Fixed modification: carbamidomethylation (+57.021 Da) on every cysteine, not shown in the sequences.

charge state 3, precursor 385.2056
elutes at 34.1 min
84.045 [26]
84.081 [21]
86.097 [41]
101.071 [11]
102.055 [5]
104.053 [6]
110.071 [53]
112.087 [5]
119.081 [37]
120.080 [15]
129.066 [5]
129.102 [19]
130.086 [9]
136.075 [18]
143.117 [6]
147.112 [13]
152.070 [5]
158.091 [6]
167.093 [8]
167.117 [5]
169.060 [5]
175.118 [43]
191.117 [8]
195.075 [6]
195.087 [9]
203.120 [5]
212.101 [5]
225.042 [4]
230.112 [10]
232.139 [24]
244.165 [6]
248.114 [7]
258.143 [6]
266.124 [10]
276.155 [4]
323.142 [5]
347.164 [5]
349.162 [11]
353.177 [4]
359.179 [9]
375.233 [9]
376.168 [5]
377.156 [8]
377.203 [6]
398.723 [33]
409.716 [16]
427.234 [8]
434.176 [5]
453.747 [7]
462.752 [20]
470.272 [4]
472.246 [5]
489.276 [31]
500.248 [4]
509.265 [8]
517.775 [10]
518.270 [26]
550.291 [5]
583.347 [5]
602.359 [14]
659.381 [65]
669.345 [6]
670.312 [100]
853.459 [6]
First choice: TQAGHGINSLR
Conf.: 0.99
Mods: none
Molecular formula: C47H80N18O16
Calculated monoisotopic mass: 1152.6000 Da
Error: -4.3 ppm
Intensity explained: 52%
Backbone bonds with an ion: 8 of 10
Source protein: Protein cordon-bleu (Cobl, Q5NBX1)
Protein positions: 735-745
Taxon: Mus musculus
Explained peaks: 175.12 (y1), 375.23 (y3), 489.28 (y4), 602.36 (y5), 659.38 (y6), 398.72 (y7(2+)), 853.46 (y8), 427.23 (y8(2+)), 462.75 (y9(2+)), 230.11 (b2), 158.09 (y1-17), 472.25 (y4-17), 453.75 (y9-18(2+)), 517.78 (y10-18(2+)), 518.27 (y10-17(2+)), 212.10 (b2-18), 129.07 (internal AG), 167.09 (internal GH-28), 195.09 (internal GH), 266.12 (internal AGH), 323.14 (internal AGHG), 84.05 (imm. Q-17), 86.10 (imm. L/I), 101.07 (imm. Q), 110.07 (imm. H), 112.09 (imm. R-17)

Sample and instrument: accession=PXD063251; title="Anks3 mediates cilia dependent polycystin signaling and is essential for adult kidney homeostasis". The sample was sourced from Mus musculus. Recorded for this sample: strain: Pkd1 flox/flox; Pax8rtTA; TetOCre; material: primary kidney cell culture; extract: anti-Anks3 immunoprecipitate, 75 kDa gel band. The digest was prepared with trypsin. Tandem mass spectra were obtained on Q Exactive Plus.